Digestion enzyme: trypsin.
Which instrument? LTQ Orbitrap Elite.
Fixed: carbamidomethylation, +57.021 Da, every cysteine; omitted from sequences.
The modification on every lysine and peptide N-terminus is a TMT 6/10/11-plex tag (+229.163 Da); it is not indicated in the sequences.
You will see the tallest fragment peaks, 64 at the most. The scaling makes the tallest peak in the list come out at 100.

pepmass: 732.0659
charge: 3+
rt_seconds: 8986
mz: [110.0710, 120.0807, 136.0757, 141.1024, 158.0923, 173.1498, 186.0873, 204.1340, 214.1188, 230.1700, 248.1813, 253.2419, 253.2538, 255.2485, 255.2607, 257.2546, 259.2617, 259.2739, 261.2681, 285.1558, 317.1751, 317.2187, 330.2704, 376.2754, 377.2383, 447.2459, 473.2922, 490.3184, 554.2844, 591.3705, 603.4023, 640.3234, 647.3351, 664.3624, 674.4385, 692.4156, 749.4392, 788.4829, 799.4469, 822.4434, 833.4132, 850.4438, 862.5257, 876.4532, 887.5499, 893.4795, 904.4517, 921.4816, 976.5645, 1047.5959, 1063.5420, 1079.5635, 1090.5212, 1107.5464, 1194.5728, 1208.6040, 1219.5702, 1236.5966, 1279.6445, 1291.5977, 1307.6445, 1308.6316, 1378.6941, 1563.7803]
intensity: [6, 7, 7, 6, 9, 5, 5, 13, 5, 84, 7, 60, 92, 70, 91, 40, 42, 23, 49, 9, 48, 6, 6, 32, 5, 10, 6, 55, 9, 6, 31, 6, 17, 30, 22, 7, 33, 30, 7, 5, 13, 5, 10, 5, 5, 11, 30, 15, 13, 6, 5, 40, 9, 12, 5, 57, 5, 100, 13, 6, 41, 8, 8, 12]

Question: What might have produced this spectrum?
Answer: YRDWAWEAVNALNK
Posterior probability: 0.99

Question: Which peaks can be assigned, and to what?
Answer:
b7: 1236.60
cleaved tag: 230.17
a7: 1208.60
y2: 490.32
b8: 1307.64
a6: 1079.56
y1: 376.28
y3: 603.40
y5: 788.48
b5-NH3: 904.45
b3: 664.36
y4: 674.44
b3-NH3: 647.34
b5: 921.48
a8: 1279.64
b4-NH3: 833.41
b6: 1107.55
a5: 893.48
internal AVN: 285.16
b6-NH3: 1090.52
b6^2: 554.28
immonium Y: 136.08
y2-NH3: 473.29
a4: 822.44
y6: 887.55
b4: 850.44
b7-NH3: 1219.57

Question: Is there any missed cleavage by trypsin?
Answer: 1: after R2.